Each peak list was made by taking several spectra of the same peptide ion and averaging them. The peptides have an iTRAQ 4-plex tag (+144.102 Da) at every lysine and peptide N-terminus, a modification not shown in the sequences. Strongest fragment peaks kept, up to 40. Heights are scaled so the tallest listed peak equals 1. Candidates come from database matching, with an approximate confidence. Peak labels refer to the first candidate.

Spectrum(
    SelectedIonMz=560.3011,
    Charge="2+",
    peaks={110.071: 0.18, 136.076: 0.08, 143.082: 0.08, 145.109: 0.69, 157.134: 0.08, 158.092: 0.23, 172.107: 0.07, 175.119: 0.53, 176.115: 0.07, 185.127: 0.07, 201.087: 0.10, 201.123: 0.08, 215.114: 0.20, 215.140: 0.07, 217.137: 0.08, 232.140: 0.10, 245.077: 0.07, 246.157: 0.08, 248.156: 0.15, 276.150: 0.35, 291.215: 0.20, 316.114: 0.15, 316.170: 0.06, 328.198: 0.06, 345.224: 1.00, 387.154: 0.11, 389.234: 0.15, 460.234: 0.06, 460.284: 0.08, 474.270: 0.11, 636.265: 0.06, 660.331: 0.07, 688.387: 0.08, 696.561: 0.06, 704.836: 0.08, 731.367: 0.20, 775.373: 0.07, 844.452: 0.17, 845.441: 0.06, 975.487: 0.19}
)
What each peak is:
y1: 175.119
y2: 232.140
y3: 345.224
y7: 731.367
y8: 844.452
b1: 276.150
b2: 389.234
b6: 775.373
y1-17: 158.092
y2-17: 215.114
y3-17: 328.198
a1: 248.156
AA internal: 143.082
IA-28 internal: 157.134
IA internal: 185.127
AE internal: 201.087
ED internal: 245.077
AED internal: 316.114
AAED internal: 387.154
intact tag: 145.109
Matches: {"MIAAEDIGR": "very strong"}
Calculated mass: 1118.5876 Da
Explained intensity: 71%
Residues whose order the peaks leave open: A3-D6

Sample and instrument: Sample from Arabidopsis thaliana. For these spectra the fragmentation method was HCD.